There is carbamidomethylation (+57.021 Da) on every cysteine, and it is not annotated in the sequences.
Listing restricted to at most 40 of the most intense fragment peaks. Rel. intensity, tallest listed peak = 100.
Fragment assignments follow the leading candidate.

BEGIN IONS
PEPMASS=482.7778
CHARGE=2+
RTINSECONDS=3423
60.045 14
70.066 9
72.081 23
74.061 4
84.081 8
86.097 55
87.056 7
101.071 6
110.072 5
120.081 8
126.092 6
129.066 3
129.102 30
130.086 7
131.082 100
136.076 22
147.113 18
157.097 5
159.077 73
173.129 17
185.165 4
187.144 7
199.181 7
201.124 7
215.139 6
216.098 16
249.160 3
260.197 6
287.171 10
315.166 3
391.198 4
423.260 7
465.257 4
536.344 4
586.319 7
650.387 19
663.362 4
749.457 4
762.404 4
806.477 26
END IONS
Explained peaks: y1 = 147.113 | y2 = 260.197 | y3 = 423.260 | y4 = 536.344 | y5 = 650.387 | y6 = 749.457 | y7 = 806.477 | b2 = 159.077 | b3 = 216.098 | b4 = 315.166 | y1-H2O = 129.102 | y1-NH3 = 130.086 | a1 = 60.045 | a2 = 131.082 | a4 = 287.171 | int AG-CO = 101.071 | int AG = 129.066 | int GV = 157.097 | int NLY = 391.198 | immonium V = 72.081 | immonium K-NH3 = 84.081 | immonium L/I = 86.097 | immonium N = 87.056 | immonium Y = 136.076
Putative IDs:
  SAGVNLYIK (prob. 99%)
Formula: C44H73N11O13; Error: +2.2 ppm; Matched intensity: 83%; Backbone bonds with an ion: 7 of 8; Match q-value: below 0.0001; Protein match: Polyadenylate-binding protein (CNAG_04441, J9VUR9); Taxon: Cryptococcus neoformans

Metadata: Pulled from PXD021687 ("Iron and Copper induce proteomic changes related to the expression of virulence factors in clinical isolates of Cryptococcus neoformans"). The origin of the sample is Cryptococcus neoformans VNI. Experimental condition: strain: clinical isolate 2807 (VNI); material: cytoplasmic protein extract of yeast cells; medium: minimal medium. Proteolysis was carried out with trypsin. What were the spectra measured on? Q Exactive HF.